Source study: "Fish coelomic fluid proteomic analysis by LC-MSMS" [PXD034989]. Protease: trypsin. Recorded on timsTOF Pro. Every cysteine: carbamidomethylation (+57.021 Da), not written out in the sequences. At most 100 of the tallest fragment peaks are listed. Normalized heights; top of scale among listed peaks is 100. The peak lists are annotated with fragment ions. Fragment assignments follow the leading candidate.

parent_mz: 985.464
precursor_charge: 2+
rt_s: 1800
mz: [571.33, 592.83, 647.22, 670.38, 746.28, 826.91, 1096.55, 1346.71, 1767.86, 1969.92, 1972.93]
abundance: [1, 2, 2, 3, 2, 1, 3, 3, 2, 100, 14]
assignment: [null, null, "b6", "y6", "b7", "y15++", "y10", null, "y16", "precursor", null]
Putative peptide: SDDAEEVKPAEEPPTVEK, 90%
Modified residues: none; Molecular formula: C83H132N20O35; Theoretical neutral mass: 1968.9164 Da; Explained intensity: 85%; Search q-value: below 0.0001; Measured neutral mass: 1968.913 Da; Order not shown by the fragments: S1-D2, A4-E6, P9-E12, P13-K18